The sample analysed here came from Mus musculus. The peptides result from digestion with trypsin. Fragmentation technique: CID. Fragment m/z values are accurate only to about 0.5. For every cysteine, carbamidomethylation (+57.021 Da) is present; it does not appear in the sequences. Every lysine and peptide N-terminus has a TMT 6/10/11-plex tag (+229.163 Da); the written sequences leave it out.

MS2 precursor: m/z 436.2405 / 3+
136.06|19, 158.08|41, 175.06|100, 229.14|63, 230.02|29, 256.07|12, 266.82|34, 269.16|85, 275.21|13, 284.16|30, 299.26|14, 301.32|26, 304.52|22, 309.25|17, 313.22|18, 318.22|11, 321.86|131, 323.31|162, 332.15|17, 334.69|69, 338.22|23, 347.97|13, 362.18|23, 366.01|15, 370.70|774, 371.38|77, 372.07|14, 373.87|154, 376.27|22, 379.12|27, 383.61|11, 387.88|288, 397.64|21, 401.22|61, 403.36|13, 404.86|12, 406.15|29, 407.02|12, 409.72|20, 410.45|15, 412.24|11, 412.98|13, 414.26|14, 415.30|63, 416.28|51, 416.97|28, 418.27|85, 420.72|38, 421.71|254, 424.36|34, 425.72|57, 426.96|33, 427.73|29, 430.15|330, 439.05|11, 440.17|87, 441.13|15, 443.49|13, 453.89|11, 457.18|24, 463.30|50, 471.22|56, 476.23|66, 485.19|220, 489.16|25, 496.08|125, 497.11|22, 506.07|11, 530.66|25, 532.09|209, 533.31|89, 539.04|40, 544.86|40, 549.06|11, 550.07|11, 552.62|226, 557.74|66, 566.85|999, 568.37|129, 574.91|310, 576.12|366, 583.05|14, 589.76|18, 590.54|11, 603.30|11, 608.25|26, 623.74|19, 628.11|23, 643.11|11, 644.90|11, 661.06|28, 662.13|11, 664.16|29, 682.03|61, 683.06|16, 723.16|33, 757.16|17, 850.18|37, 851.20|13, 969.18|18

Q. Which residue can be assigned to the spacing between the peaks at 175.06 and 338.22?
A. The residue mass of tyrosine (Y) is 163.06, which matches the gap of 163.16.

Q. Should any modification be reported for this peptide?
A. No, there is none to report.

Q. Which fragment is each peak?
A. 175.06 y1 | 284.16 y5^2+ | 338.22 y2 | 370.70 b5^2+ | 406.15 b6^2+ | 430.15 parent-18^3+ | 440.17 b2-17 | 441.13 b2-17 13C | 457.18 b2 | 485.19 b8^2+ | 496.08 y4 | 497.11 y4 13C | 566.85 b9^2+ | 608.25 b4-17 | 850.18 y8 | 851.20 y8 13C

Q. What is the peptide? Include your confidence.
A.
1) ARPADAGTYR	very strong

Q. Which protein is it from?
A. Immunoglobulin superfamily member 8 (Igsf8, Q8R366), residues 394 to 403.

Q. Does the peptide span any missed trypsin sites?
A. None.

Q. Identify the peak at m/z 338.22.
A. The peak at m/z 338.22 is the ion y2, which here means the last 2 residues (YR), charge 1+.

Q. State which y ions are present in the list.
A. y1, y2, y4, y5 and y8.